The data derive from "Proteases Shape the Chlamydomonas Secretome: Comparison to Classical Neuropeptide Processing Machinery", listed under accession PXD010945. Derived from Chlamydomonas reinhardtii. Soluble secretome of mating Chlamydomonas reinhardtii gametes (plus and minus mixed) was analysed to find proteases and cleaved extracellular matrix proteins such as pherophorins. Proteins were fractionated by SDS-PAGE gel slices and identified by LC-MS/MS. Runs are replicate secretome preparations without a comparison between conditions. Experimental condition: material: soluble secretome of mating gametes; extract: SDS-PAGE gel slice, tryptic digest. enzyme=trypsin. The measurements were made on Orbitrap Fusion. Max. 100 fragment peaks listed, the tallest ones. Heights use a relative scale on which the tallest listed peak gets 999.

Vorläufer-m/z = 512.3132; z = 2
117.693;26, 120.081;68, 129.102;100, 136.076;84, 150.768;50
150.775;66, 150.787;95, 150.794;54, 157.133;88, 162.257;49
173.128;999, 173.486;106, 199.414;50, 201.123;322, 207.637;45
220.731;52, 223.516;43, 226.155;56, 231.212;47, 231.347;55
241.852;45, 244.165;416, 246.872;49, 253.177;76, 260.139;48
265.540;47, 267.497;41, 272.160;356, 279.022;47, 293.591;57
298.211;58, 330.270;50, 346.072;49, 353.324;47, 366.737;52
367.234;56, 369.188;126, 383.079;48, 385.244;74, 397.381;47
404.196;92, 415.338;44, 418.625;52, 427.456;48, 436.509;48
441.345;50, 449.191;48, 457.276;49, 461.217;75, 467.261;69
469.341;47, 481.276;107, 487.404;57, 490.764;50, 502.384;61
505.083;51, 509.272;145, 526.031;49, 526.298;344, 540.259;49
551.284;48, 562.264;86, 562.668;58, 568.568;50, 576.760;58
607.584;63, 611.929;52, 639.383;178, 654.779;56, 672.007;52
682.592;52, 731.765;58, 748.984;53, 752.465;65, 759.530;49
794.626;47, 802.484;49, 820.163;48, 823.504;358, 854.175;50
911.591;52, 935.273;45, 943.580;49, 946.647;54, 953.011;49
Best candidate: LASLGPAVAPK (0.65); LSALGPAVAPK (0.25)
Two adjacent residues could be the other way round.
Neutral mass: 1022.612 Da
Interpreted peaks under the best match:
129.102	y1-18
157.133	a2
226.155	y2-18
244.165	y2
272.160	b3
367.234	b4-18
385.244	b4
639.383	y7
752.465	y8